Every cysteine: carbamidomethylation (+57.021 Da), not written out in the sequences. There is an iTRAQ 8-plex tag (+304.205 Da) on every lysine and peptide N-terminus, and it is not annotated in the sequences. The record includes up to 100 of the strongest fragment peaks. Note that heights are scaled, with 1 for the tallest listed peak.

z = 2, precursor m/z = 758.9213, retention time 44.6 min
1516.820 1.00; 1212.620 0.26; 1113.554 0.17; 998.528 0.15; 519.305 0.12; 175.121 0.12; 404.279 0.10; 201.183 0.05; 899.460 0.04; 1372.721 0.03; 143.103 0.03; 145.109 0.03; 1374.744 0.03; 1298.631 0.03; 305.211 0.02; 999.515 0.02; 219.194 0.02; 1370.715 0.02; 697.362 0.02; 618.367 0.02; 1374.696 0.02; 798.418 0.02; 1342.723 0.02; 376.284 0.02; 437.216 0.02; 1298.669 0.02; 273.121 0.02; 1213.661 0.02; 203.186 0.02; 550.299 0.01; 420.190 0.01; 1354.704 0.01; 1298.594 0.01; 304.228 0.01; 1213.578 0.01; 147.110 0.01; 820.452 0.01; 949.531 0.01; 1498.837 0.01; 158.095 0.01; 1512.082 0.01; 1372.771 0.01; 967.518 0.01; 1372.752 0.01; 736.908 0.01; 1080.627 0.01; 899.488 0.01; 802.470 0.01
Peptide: VDVTTFLFDR
P(correct): 99%
Elemental formula: C63[13C]7H109N16[15N]O20; Monoisotopic mass: 1515.8240 Da; Bond coverage: 8 of 9; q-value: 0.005; Protein: Agglutinin (DS421_19g665300, A0A6B9VCJ7); Species: Arachis hypogaea; Observed mass: 1515.828 Da; Specificity: one end was not made by the enzyme
Peak assignments: [(175.121, "y1"), (437.216, "y3"), (550.299, "y4"), (697.362, "y5"), (798.418, "y6"), (899.460, "y7"), (998.528, "y8"), (1113.554, "y9"), (404.279, "b1"), (519.305, "b2"), (618.367, "b3"), (1080.627, "b7"), (1342.723, "b9"), (158.095, "y1-NH3"), (273.121, "y2-NH3"), (420.190, "y3-NH3"), (802.470, "b5-H2O"), (949.531, "b6-H2O"), (376.284, "a1"), (1516.820, "precursor"), (305.211, "cleaved tag")]

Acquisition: The sample analysed here came from Arachis hypogaea. The sample: run type: fraction series; material: shell; extract: high-pH reversed-phase peptide fraction; itraq channels: mixed treatment conditions. enzyme=trypsin. MS used: TripleTOF 5600.